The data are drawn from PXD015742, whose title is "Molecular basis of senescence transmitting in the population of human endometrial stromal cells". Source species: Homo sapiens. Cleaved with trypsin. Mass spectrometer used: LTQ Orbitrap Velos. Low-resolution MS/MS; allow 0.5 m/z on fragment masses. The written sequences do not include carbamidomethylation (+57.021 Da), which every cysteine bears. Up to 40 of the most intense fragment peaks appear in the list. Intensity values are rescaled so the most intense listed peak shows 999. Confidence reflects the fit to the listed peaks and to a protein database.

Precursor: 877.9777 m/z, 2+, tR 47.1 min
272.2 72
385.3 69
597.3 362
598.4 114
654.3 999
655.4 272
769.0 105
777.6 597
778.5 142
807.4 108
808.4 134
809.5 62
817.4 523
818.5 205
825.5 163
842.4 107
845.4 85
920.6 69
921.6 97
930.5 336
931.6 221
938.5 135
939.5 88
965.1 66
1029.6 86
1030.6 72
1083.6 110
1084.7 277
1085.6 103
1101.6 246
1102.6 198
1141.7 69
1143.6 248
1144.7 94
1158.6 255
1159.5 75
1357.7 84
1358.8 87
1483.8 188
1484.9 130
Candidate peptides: {"SNPVTLNVLYGPDLPR": "99%"}
Modifications: none | Monoisotopic mass: 1753.9363 Da | Precursor error: +2.6 ppm | Backbone bonds with an ion: 10 of 15 | Protein's organism: Homo sapiens | Measured neutral mass: 1753.941 Da | Residues whose order the peaks leave open: S1-N2, P3-V4, T5-L6, P12-D13, P15-R16
Fragment ions: 272.2 (y2) | 385.3 (y3) | 597.3 (y5) | 654.3 (y6) | 817.4 (y7) | 930.5 (y8) | 1029.6 (y9) | 1143.6 (y10) | 1357.7 (y12) | 777.6 (y14²⁺) | 825.5 (b8) | 938.5 (b9) | 1101.6 (b10) | 1158.6 (b11) | 1483.8 (b14) | 807.4 (b8-H2O) | 808.4 (b8-NH3) | 920.6 (b9-H2O) | 921.6 (b9-NH3) | 1083.6 (b10-H2O) | 1084.7 (b10-NH3) | 1141.7 (b11-NH3) | 598.4 (y5 M+1) | 655.4 (y6 M+1) | 809.5 (b8-NH3 M+1) | 818.5 (y7 M+1) | 931.6 (y8 M+1) | 939.5 (b9 M+1) | 1085.6 (b10-NH3 M+1) | 1102.6 (b10 M+1) | 1144.7 (y10 M+1) | 1159.5 (b11 M+1) | 1358.8 (y12 M+1) | 1484.9 (b14 M+1)